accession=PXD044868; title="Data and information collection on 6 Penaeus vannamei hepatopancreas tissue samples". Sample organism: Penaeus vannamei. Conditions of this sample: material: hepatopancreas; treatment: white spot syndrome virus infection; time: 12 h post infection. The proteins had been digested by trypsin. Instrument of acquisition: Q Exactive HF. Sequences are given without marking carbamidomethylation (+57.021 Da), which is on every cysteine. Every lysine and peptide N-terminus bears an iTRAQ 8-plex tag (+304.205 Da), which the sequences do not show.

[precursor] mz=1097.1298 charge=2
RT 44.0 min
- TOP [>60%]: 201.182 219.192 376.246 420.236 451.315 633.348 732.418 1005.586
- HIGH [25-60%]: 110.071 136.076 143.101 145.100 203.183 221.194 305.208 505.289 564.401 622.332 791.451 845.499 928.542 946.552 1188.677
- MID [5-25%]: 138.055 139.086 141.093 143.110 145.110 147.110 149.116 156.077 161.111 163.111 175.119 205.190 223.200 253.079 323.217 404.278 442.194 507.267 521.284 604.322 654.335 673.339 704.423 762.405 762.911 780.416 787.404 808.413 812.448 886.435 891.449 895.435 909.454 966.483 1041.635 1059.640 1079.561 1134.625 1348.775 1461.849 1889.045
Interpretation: AEQVLTLEPSQELK (prob. 0.99)
Calculated monoisotopic mass: 2192.2514 Da | Precursor error: -2.9 ppm | Matched intensity: 40% | Backbone bonds with an ion: 10 of 13 | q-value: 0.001 | Protein's organism: Penaeus vannamei | Precursor neutral mass: 2192.245 Da | Order not shown by the fragments: P9-E12
Fragment matches: y1 (451.315); y2 (564.401); y6 (1005.586); y7 (1134.625); y9 (1348.775); y10 (1461.849); b1 (376.246); b2 (505.289); b3 (633.348); b4 (732.418); b5 (845.499); b6 (946.552); b7 (1059.640); b8 (1188.677); b6-H2O (928.542); b7-H2O (1041.635); a4 (704.423); int. EPSQ (442.194)